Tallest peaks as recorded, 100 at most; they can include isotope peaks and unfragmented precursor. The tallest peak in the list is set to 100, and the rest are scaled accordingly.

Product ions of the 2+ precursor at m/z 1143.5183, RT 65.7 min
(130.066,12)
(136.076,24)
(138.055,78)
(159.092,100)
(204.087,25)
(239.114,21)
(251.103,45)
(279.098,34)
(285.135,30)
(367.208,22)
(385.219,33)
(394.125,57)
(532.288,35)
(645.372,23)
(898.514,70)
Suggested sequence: DYDWTSELC[Carbamidomethyl]SMPGVIFHTK
How sure: 90%
PTMs: carbamidomethylation on C9; Calculated monoisotopic mass: 2285.0133 Da; Matched intensity: 81%; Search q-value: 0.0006; Neutral mass: 2285.022 Da; Residues the ladder does not order: D1-Y2, W4-M11, P12-V14, H17-K19
Peak annotations: {"136.08": "imm(Y)", "159.09": "imm(W)", "239.11": "int HT", "251.10": "a2", "279.10": "b2", "285.14": "int FH", "367.21": "y3-H2O", "385.22": "y3", "394.13": "b3", "532.29": "y4", "645.37": "y5", "898.51": "y8"}

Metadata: Species sampled: Equus caballus. Sample conditions: material: synovial fluid; health: osteochondrosis; extract: ProteoMiner low-abundance protein enrichment, on-bead tryptic digest. Digestion: trypsin. The measurements were made on Q Exactive.